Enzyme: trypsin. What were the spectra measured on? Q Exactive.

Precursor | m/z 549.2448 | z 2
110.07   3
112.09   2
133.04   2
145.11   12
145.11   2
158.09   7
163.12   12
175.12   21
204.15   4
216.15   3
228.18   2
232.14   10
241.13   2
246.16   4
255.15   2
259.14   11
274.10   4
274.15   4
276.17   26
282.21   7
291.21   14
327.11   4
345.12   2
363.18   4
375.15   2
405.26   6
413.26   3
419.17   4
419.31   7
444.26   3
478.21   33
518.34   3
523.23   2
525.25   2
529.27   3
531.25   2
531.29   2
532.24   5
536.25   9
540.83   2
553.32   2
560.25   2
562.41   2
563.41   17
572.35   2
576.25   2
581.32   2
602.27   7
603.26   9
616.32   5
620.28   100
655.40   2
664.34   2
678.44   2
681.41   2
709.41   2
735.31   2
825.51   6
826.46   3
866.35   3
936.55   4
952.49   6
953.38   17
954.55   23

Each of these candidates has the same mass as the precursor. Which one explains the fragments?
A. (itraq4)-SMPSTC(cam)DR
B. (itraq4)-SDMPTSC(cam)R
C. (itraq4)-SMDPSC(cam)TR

Answer C: (itraq4)-SMDPSC(cam)TR. How many b and y ions does each candidate match? 5 for A, 6 for B and 9 for C.

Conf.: firm, 99%
Labelled peaks: y1 +R = 175.12 | y2 +T = 276.17 | y4 +SC(cam) = 523.23 | y5 +P = 620.28 | y6 +D = 735.31 | y7 +M = 866.35 | b1 +(itraq4)-S = 232.14 | b2 +M = 363.18 | b3 +D = 478.21 | y1-NH3 = 158.09 | y2-NH3 = 259.14 | y3-NH3 = 419.17 | y5-H2O = 602.27 | y5-NH3 = 603.26 | a1 = 204.15 | internal PSC(cam)-H2O = 327.11 | internal PSC(cam) = 345.12 | immonium R-NH3 = 112.09 | immonium C(cam) = 133.04 | cleaved tag = 145.11